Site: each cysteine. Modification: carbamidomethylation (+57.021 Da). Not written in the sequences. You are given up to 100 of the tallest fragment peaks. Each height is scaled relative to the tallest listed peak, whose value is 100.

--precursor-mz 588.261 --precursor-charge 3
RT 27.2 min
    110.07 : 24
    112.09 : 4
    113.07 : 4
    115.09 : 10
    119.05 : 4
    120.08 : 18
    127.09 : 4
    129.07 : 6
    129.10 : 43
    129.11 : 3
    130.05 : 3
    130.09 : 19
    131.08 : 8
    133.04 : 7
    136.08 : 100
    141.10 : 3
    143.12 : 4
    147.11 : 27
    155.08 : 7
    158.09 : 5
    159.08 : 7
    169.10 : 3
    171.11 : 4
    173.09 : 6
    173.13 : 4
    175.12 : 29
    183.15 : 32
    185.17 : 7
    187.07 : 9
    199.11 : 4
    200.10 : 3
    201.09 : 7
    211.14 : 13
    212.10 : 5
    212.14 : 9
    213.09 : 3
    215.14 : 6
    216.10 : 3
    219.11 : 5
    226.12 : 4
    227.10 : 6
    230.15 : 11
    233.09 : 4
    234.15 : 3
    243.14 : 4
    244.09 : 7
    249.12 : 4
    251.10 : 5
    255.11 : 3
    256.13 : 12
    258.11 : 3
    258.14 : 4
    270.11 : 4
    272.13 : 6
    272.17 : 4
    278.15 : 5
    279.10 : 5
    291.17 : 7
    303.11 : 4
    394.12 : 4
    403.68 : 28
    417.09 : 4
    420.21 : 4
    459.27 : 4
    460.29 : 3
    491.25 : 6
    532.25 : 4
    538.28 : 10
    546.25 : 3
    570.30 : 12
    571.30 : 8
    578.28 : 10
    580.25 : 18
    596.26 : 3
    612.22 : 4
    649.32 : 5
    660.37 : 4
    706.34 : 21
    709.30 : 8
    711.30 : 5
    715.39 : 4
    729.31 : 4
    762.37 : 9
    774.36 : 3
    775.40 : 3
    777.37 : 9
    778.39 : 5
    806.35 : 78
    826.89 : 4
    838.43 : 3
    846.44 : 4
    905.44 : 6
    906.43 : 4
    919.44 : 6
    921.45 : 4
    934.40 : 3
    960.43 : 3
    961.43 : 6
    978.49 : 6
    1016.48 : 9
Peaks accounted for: 147.11 is y1 +K | 234.15 is y2 +S | 291.17 is y3 +G | 420.21 is y4 +E | 491.25 is y5 +A | 578.28 is y6 +S | 649.32 is y7 +A | 706.34 is y8 +G | 777.37 is y9 +A | 905.44 is y11 +GA | 201.09 is b2 +EA | 258.11 is b3 +G | 729.31 is b8 | 129.10 is y1-H2O | 130.09 is y1-NH3 | 1016.48 is y12-H2O | 612.22 is b7-H2O | 711.30 is b8-H2O | 173.09 is a2
Candidate: EAGEGGEVEGAAGASAEGSK [0.99]
Modifications: none; Theoretical neutral mass: 1761.7653 Da; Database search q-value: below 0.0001; Taxon: Oryctolagus cuniculus; Order not shown by the fragments: E1-A2, E4-V8, G10-A11

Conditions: Species sampled: Oryctolagus cuniculus. Experimental condition: material: brain-derived extracellular vesicles. Proteolytic enzyme: trypsin. Acquired on Orbitrap Exploris 240.